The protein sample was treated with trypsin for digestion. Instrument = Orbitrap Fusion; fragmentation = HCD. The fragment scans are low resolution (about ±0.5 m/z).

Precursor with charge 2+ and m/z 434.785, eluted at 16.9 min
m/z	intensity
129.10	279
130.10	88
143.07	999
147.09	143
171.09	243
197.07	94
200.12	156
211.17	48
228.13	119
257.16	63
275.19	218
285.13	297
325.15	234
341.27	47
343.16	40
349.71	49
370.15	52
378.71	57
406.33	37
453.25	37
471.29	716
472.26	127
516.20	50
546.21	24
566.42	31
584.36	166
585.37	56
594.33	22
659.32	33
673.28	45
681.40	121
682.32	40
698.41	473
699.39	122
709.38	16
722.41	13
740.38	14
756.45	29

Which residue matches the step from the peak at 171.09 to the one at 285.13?
Delta = 114.04; match: asparagine (N) (residue mass 114.04).

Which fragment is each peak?
y1-H2O 129.10 | a2 143.07 | y1 147.09 | b2 171.09 | y2 275.19 | b3 285.13 | y6++ 349.71 | a4 370.15 | y7++ 406.33 | y4-H2O 453.25 | y4 471.29 | y4 isotope 472.26 | y5 584.36 | y5 isotope 585.37 | b6 594.33 | y6-NH3 681.40 | y6-NH3 isotope 682.32 | y6 698.41 | y6 isotope 699.39 | b7 722.41

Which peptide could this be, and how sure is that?
GLNLPVKK
Chance of being right: 0.99

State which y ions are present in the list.
y1, y2, y4, y5, y6 and y7.

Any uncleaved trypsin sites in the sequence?
1 skipped, after K7.